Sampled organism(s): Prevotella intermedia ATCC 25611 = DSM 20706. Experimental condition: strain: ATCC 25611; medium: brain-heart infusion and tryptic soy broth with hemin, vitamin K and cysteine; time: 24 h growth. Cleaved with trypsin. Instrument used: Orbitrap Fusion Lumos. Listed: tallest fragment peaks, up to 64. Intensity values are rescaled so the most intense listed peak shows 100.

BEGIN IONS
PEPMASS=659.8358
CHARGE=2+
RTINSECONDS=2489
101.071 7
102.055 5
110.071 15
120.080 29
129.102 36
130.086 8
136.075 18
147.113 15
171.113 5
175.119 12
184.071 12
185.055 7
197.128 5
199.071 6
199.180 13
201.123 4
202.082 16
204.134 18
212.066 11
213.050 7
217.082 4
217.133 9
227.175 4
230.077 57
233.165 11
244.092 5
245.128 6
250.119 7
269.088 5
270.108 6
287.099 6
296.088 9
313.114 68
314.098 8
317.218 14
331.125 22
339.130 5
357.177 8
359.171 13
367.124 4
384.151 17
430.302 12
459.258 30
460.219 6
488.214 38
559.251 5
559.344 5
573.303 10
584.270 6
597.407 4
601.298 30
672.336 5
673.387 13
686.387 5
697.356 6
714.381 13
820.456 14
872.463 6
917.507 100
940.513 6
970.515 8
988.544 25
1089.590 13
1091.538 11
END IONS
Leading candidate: NDTAPFNEILGK
Chance of being right: 0.99
Modifications: none
Calculated monoisotopic mass: 1317.6565 Da
Precursor error: +0.4 ppm
Matched intensity: 77%
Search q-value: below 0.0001
Stretches of unproven order: N1-D2
Interpreted peaks: immonium E 102.055; immonium F 120.080; y1-H2O 129.102; y1-NH3 130.086; y1 147.113; internal LG 171.113; internal DT-H2O 199.071; internal IL-CO 199.180; a2 202.082; y2 204.134; b2-H2O 212.066; b2-NH3 213.050; internal DT 217.082; internal PF-CO 217.133; internal IL 227.175; b2 230.077; internal NE 244.092; internal PF 245.128; b3-H2O 313.114; b3-NH3 314.098; y3 317.218; b3 331.125; internal NEI 357.177; internal PFN 359.171; b4-H2O 384.151; y4 430.302; y8²⁺ 459.258; internal PFNE 488.214; y5 559.344; internal PFNEI 601.298; y6 673.387; internal PFNEIL 714.381; y7 820.456; y8 917.507; y9 988.544; y10 1089.590